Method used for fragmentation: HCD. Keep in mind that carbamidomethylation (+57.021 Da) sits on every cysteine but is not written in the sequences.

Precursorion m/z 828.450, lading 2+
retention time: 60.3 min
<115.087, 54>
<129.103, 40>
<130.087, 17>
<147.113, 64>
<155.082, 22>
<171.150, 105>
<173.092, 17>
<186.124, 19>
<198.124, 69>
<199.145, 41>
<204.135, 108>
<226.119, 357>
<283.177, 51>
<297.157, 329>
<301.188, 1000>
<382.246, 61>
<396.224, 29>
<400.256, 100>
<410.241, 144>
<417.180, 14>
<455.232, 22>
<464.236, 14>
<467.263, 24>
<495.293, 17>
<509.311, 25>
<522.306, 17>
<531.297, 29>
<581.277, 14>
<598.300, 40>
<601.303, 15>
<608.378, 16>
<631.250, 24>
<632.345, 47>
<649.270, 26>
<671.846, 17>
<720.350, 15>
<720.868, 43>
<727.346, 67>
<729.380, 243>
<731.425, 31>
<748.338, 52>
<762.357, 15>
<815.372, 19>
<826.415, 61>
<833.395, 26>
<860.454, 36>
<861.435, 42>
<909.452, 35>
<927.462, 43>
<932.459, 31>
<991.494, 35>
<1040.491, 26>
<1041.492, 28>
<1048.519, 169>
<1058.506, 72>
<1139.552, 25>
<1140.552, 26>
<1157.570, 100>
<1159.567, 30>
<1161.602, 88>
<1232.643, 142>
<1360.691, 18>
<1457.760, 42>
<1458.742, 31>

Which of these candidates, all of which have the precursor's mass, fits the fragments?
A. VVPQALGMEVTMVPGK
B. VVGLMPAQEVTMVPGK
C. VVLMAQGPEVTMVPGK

Choice A, VVPQALGMEVTMVPGK.

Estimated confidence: near certain
Peaks accounted for: 129.103 -> y(1)-H2O; 130.087 -> y(1)-NH3; 147.113 -> y(1); 155.082 -> int. PG; 171.150 -> a(2); 186.124 -> y(2)-H2O; 198.124 -> int. PQ-CO; 199.145 -> b(2); 204.135 -> y(2); 226.119 -> int. PQ; 283.177 -> y(3)-H2O; 297.157 -> int. PQA; 301.188 -> y(3); 382.246 -> y(4)-H2O; 396.224 -> int. VPQA; 400.256 -> y(4); 410.241 -> int. PQAL; 417.180 -> int. GMEV; 467.263 -> int. PQALG; 495.293 -> b(5); 531.297 -> y(5); 598.300 -> int. PQALGM; 608.378 -> b(6); 632.345 -> y(6); 671.846 -> y(13)-H2O 2+; 720.868 -> y(14)-NH3 2+; 729.380 -> y(14) 2+; 860.454 -> y(8); 991.494 -> y(9); 1048.519 -> y(10); 1161.602 -> y(11); 1232.643 -> y(12); 1360.691 -> y(13); 1457.760 -> y(14)